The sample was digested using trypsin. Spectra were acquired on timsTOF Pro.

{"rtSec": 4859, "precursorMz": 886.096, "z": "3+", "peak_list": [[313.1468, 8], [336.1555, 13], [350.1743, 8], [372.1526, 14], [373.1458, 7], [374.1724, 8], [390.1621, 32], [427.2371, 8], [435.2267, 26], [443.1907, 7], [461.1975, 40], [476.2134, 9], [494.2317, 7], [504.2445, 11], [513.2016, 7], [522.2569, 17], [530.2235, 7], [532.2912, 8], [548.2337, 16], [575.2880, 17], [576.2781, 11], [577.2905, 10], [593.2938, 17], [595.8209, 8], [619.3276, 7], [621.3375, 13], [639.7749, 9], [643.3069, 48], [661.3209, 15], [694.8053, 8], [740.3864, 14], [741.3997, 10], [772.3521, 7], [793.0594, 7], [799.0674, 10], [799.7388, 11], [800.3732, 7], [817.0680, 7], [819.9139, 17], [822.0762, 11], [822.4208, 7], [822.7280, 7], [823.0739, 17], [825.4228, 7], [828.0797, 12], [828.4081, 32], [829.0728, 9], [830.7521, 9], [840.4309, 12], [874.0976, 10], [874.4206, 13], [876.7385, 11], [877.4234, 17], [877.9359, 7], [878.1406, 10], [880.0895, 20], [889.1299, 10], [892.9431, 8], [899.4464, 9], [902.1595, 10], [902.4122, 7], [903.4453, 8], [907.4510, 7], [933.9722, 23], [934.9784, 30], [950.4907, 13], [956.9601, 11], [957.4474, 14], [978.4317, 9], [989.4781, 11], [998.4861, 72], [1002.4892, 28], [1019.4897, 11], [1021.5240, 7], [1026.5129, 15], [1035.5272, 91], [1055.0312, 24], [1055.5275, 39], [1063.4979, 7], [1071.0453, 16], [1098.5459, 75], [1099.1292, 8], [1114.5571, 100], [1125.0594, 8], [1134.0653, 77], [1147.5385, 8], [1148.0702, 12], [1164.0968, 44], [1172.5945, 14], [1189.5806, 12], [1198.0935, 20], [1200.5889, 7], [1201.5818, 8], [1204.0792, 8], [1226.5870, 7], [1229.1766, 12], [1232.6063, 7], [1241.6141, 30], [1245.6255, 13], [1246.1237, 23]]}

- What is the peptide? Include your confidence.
  SSSQASLEIDSLHEGIDFYSTITR, confident

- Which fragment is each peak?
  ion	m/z
b_4-H2O	372.15
b_4	390.16
y_7-H2O^2	435.23
b_5-H2O	443.19
b_5	461.20
internal DFYS	513.20
b_6-H2O	530.22
b_6	548.23
b_7-H2O	643.31
b_7	661.32
y_6	740.39
b_8-H2O	772.35
y_21^3	799.07
y_14^2	819.91
y_22^3	828.08
y_22^3+i	828.41
y_15^2	877.42
precursor-H2O^3	880.09
b_9	903.45
y_16^2	933.97
y_17-H2O^2	989.48
y_17^2	998.49
y_8	1002.49
y_18^2	1055.03
y_18^2+i	1055.53
y_19^2	1098.55
y_20-H2O^2	1125.06
y_20^2	1134.07
y_10	1172.59
y_21-NH3^2	1189.58
y_21^2	1198.09
y_22-H2O^2	1232.61
y_22^2	1241.61